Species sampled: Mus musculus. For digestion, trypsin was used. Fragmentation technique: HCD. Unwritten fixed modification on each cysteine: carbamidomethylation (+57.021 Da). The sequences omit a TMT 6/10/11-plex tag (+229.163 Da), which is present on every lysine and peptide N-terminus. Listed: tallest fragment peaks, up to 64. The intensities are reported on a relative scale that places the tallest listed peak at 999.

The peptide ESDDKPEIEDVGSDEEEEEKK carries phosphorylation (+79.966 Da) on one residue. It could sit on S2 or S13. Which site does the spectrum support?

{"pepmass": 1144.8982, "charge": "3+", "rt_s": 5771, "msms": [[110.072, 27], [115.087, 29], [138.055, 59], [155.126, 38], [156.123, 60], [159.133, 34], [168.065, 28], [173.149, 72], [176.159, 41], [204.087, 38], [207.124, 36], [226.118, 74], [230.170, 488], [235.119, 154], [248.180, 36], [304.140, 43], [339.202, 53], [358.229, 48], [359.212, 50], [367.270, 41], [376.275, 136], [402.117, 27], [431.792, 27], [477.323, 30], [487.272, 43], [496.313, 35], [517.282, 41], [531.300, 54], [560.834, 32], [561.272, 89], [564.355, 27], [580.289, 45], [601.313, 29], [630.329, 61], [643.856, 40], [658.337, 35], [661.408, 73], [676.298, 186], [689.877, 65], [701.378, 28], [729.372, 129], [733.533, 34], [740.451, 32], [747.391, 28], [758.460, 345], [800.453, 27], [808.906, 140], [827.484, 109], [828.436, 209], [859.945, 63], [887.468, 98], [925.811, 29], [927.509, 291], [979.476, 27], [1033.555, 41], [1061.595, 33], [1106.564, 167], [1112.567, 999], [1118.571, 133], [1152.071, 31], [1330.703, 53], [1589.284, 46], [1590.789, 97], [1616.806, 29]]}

Supporting ion data: b3 at 561.272, b4 at 676.298 and b10++ at 808.906. Fit: S13, not S2. The modification is located at S13, i.e. ESDDKPEIEDVGS[+79.9663]DEEEEEKK.

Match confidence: 99%
Annotated peaks: y1 at 376.275; y2 at 733.533; y2++ at 367.270; y3++ at 431.792; y4++ at 496.313; y5++ at 560.834; y7++ at 689.877; y8++ at 747.391; b1 at 359.212; b3 at 561.272; b4 at 676.298; b5 at 1033.555; b5++ at 517.282; b7++ at 630.329; b10 at 1616.806; b10++ at 808.906; y11-H3PO4++ at 859.945; tag ion at 230.170
Further peaks fit a co-eluting peptide: QENGAVVPLQAGDGEEGPAPQPHS[+79.9663]PPSTK (3+, m/z 1144.90): y2 at 477.323; b2 at 487.272; y3 at 564.355; b3 at 601.313; b4 at 658.337; y4 at 661.408; b5 at 729.372; y5 at 758.460; b6 at 828.436; b7 at 927.509